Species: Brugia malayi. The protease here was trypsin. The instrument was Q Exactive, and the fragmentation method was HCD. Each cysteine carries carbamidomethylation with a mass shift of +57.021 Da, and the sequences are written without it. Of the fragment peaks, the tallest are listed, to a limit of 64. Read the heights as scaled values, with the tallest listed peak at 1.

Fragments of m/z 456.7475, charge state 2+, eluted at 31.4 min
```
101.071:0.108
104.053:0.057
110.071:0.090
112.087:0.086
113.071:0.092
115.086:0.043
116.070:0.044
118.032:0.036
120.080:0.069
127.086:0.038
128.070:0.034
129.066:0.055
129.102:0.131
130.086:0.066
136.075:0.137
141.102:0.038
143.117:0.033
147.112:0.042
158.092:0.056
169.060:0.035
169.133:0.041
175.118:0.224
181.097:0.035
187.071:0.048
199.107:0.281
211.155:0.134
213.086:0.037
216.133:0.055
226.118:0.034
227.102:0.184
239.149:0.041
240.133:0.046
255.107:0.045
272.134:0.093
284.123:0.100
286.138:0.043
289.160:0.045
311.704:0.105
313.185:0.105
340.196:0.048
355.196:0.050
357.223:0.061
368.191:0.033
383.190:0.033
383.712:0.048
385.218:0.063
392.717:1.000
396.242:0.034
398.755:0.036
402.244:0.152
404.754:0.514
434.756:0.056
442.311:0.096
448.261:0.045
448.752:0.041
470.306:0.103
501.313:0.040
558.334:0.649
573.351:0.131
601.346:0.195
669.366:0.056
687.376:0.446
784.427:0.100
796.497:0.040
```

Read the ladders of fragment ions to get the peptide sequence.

A neutral mass of 911.480 Da follows from the precursor at m/z 456.7475 with charge 2+.

The y ladder begins at 19.018 (water plus a proton) and is read from the C-terminus:
y1 175.118: +156.100 = R
y2 289.160: +114.042 = N
y3 402.244: +113.084 = L/I
y4 501.313: +99.069 = V
y5 558.334: +57.021 = G
y6 687.376: +129.042 = E
y7 784.427: +97.051 = P
Beyond the last y ion, up to the whole peptide (MH+): 128.06 = a gap that could be Q, or A + G

b ladder, read from the N-terminal end, beginning with a proton (1.007):
b(n) 129.066: +128.059 = a gap that could be Q, or A + G
b(n) 226.118: +97.052 = P

That gives {128.059}PEGVLNR; these steps do not settle the rest. L is written for L/I.

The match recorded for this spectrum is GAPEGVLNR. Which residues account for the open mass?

GA accounts for the 128.059 gap (calc. 128.059).
Calculated mass 911.482 Da; observed 911.480 Da.

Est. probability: 0.99
Annotation:
  175.118 y1+
  289.160 y2+
  402.244 y3+
  501.313 y4+
  558.334 y5+
  687.376 y6+
  784.427 y7+
  392.717 y7++
  129.066 b2+
  226.118 b3+
  158.092 y1-NH3+
  272.134 y2-NH3+
  385.218 y3-NH3+
  669.366 y6-H2O+
  383.712 y7-H2O++
  101.071 a2+
  169.060 internal EG-H2O
  187.071 internal EG
  199.107 internal PE-CO
  227.102 internal PE
  284.123 internal PEG
  286.138 internal EGV
  383.190 internal PEGV
  112.087 Imm-R-NH3